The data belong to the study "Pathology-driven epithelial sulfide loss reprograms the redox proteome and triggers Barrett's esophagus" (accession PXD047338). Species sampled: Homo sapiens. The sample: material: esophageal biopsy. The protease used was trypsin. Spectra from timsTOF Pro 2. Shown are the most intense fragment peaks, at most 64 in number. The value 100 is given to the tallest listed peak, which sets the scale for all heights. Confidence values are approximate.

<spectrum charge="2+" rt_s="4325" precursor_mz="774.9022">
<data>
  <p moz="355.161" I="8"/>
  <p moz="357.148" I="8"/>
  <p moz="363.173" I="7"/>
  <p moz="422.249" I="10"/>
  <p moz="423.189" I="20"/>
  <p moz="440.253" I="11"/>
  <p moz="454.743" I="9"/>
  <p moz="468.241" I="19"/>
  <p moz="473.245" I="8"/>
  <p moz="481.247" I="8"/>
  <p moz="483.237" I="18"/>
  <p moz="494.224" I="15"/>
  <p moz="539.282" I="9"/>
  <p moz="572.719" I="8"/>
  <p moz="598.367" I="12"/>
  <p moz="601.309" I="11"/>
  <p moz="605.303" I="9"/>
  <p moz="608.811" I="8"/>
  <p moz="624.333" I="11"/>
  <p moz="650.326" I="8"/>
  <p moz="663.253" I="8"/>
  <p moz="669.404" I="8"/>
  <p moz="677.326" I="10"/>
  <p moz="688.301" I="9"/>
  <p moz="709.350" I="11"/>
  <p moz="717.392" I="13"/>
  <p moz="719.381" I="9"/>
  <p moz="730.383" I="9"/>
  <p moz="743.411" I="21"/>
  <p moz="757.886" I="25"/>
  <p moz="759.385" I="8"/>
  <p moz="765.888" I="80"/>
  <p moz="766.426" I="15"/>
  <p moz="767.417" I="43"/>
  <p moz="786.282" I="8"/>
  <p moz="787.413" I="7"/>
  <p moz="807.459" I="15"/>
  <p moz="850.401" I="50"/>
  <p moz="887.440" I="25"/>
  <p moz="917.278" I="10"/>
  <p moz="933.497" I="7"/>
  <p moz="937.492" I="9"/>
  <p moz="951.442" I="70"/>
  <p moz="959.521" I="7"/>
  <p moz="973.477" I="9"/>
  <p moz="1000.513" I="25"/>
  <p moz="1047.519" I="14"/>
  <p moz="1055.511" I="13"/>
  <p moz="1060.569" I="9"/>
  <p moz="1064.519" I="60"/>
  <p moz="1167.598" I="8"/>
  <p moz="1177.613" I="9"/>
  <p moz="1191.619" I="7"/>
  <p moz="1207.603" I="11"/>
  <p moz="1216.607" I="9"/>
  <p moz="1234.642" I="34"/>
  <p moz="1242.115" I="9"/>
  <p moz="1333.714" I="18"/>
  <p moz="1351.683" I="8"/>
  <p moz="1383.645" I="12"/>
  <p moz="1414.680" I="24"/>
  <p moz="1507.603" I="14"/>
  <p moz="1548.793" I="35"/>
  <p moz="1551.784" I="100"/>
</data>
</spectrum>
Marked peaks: y3 +M(ox)EK 423.189 | y4 +A 494.224 | y7 +NEL 850.401 | y8 +T 951.442 | y9 +L 1064.519 | y10 +L 1177.613 | y11 +G 1234.642 | y12 +V 1333.714 | b6 598.367 | y9-17 1047.519 | y11-18 1216.607 | y11-18(2+) 608.811 | b4-17 355.161 | b5-17 468.241 | parent-18(2+) 765.888 | parent 1548.793
Candidate sequences:
1. QSVGLLTNELAM(ox)EK, probability 99%
PTMs: oxidation on M12 | Elemental formula: C65H113N17O24S | Matched intensity: 41% | Bonds covered: 8 of 13 | From protein: Ankyrin repeat domain-containing protein 35 (ANKRD35, Q8N283) | Protein positions: 671-684 | Residues whose order the peaks leave open: Q1-S2, N8-L10, M12-K14